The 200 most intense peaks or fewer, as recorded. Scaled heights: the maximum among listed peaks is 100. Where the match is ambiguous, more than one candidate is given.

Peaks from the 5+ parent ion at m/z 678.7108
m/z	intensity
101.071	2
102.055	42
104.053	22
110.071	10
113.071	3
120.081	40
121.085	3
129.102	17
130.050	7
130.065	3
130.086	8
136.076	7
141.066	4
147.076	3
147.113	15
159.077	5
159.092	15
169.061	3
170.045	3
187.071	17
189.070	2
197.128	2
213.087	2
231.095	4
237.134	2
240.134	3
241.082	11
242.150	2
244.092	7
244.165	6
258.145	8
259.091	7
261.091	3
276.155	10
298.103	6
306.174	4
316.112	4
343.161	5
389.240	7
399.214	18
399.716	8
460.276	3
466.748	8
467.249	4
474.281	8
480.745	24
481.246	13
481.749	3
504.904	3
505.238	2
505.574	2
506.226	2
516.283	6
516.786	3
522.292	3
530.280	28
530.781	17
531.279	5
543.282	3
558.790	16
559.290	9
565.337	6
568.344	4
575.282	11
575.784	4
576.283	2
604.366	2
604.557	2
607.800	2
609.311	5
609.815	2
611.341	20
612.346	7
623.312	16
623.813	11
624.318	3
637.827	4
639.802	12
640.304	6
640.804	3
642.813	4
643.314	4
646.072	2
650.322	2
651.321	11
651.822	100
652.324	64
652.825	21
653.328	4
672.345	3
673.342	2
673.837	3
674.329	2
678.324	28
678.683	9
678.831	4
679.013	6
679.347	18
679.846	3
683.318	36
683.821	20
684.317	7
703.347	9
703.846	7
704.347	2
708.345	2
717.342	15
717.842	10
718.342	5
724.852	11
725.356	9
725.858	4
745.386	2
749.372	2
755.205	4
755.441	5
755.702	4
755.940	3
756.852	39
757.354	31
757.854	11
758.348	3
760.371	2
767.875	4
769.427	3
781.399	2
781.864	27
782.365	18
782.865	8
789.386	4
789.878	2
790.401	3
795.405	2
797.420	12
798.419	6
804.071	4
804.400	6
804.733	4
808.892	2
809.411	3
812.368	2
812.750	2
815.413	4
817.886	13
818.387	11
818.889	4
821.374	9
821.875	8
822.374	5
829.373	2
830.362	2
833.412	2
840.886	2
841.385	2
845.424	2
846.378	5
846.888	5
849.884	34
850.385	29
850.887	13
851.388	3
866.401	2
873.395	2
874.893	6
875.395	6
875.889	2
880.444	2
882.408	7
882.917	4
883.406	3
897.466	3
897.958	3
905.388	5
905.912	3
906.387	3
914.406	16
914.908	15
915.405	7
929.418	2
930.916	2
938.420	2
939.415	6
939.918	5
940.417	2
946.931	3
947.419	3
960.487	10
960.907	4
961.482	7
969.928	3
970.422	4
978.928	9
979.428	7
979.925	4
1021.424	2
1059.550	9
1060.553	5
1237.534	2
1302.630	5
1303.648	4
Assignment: RAFVHWYVGEGMEEGEFSEAREDM(ox)AALEK
Certainty: confident
Chemical formula: C148H217N39O49S2; Intensity explained: 81%; Bond coverage: 20 of 28
Peak annotations: 102.055 imm. E | 104.053 imm. M | 110.071 imm. H | 120.081 imm. F | 121.085 imm. F iso1 | 129.102 y1-H2O | 130.086 y1-NH3 | 136.076 imm. Y | 147.113 y1 | 159.077 internal GE-CO | 159.092 imm. W | 169.061 internal GE-H2O | 187.071 internal GE | 189.070 internal GM | 231.095 internal EE-CO | 237.134 internal VH | 241.082 internal EE-H2O | 244.092 internal GEG | 258.145 y2-H2O | 259.091 internal EE | 261.091 internal ME | 276.155 y2 | 298.103 internal EEG-H2O | 306.174 b5^2 | 316.112 internal EEG | 343.161 internal VGEG | 389.240 y3 | 399.214 b6^2 | 399.716 b6^2 iso1 | 460.276 y4 | 474.281 b4 | 480.745 b7^2 | 481.246 b7^2 iso1 | 481.749 b7^2 iso2 | 504.904 y13^3 | 505.238 y13^3 iso1 | 505.574 y13^3 iso2 | 530.280 b8^2 | 530.781 b8^2 iso1 | 531.279 b8^2 iso2 | 543.282 y10-CH4SO^2 | 558.790 b9^2 | 559.290 b9^2 iso1 | 575.282 y10^2 | 575.784 y10^2 iso1 | 576.283 y10^2 iso2 | 607.800 y11-CH4SO^2 | 611.341 b5 | 612.346 b5 iso1 | 623.312 b10^2 | 623.813 b10^2 iso1 | 624.318 b10^2 iso2 | 639.802 y11^2 | 640.304 y11^2 iso1 | 640.804 y11^2 iso2 | 642.813 b11-H2O^2 | 643.314 b11-NH3^2 | 651.321 y12-CH4SO^2 | 651.822 b11^2 | 652.324 b11^2 iso1 | 652.825 b11^2 iso2 | 653.328 b11^2 iso3 | 683.318 y12^2 | 683.821 y12^2 iso1 | 684.317 y12^2 iso2 | 717.342 b12^2 | 717.842 b12^2 iso1 | 718.342 b12^2 iso2 | 724.852 y13-CH4SO^2 | 725.356 y13-CH4SO^2 iso1 | 725.858 y13-CH4SO^2 iso2 | 756.852 y13^2 | 757.354 y13^2 iso1 | 757.854 y13^2 iso2 | 758.348 y13^2 iso3 | 769.427 a6 | 781.864 b13^2 | 782.365 b13^2 iso1 | 782.865 b13^2 iso2 | 797.420 b6 | 798.419 b6 iso1 | 812.368 y14-H2O^2 | 817.886 y15-CH4SO^2 | 818.387 y15-CH4SO^2 iso1 | 818.889 y15-CH4SO^2 iso2 | 821.374 y14^2 | 821.875 y14^2 iso1 | 822.374 y14^2 iso2 | 840.886 y15-H2O^2 | 841.385 y15-H2O^2 iso1 | 846.378 b14^2 | 849.884 y15^2 | 850.385 y15^2 iso1 | 850.887 y15^2 iso2 | 851.388 y15^2 iso3 | 874.893 b15^2 | 875.395 b15^2 iso1 | 875.889 b15^2 iso2 | 882.408 y16-CH4SO^2 | 882.917 y16-CH4SO^2 iso1 | 905.388 y8-NH3 | 906.387 y8-NH3 iso1 | 914.406 y16^2 | 914.908 y16^2 iso1 | 915.405 y16^2 iso2 | 939.415 b16^2 | 939.918 b16^2 iso1 | 940.417 b16^2 iso2 | 946.931 y17-CH4SO^2 | 960.487 b7 | 961.482 b7 iso1 | 969.928 y17-H2O^2 | 970.422 y17-NH3^2 | 978.928 y17^2 | 979.428 y17^2 iso1 | 979.925 y17^2 iso2 | 1059.550 b8 | 1060.553 b8 iso1 | 1302.630 b11

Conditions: The specimen is from Homo sapiens. Recorded for this sample: material: brain; extract: sarkosyl-insoluble fraction; clinical group: Parkinson's disease; method: label-free LC-MS/MS, Q Exactive Plus. Proteolysis: trypsin. The spectra were recorded with HCD fragmentation.